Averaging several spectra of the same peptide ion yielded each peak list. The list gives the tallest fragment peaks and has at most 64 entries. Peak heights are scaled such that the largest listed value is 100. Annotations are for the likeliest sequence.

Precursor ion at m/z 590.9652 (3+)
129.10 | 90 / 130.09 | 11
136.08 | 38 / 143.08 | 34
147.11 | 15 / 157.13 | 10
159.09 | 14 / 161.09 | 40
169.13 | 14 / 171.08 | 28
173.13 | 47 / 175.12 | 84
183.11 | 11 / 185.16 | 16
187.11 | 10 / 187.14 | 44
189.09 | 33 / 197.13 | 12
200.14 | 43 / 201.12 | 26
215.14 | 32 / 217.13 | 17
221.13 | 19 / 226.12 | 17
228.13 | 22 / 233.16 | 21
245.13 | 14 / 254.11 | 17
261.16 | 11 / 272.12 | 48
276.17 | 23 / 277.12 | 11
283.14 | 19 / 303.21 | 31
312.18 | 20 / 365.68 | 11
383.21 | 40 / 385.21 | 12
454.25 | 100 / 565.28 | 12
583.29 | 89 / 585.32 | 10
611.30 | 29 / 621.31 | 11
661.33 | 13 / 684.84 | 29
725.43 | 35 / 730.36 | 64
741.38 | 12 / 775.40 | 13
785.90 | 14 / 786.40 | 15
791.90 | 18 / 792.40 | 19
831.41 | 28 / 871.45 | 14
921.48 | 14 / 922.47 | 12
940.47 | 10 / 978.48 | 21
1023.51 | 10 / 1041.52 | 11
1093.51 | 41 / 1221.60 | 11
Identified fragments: {"175.12": "y(1)+", "312.18": "y(2)+", "383.21": "y(3)+", "454.25": "y(4)+", "583.29": "y(5)+", "730.36": "y(6)+", "365.68": "y(6)++", "831.41": "y(7)+", "978.48": "y(8)+", "1093.51": "y(9)+", "1221.60": "y(10)+", "611.30": "y(10)++", "684.84": "y(11)++", "741.38": "y(12)++", "791.90": "y(13)++", "189.09": "b(2)+", "940.47": "b(8)+", "1041.52": "b(9)+", "565.28": "y(5)-H2O+", "283.14": "y(5)-H2O++", "171.08": "b(2)-H2O+", "272.12": "b(3)-H2O+", "385.21": "b(4)-H2O+", "775.40": "b(7)-H2O+", "922.47": "b(8)-H2O+", "1023.51": "b(9)-H2O+", "161.09": "a(2)+", "143.08": "int AA", "187.14": "int TL-CO", "197.13": "int TL-H2O", "215.14": "int TL", "233.16": "int LF-CO", "261.16": "int LF", "276.17": "int FK", "277.12": "int FE", "792.40": "y(13)++ M+1"}
Proposed peptides: {"STTLFKDFTFEAAHR": 0.99}
Modifications: none | Chemical formula: C81H119N21O24 | Backbone bonds with an ion: 13 of 14 | Protein: 6-carboxy-5,6,7,8-tetrahydropterin synthase (queD, P65870) | Location: 3-17 | Protein's organism: Escherichia coli | Order not shown by the fragments: S1-T2

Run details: Species: Escherichia coli. Peptides were fragmented with HCD.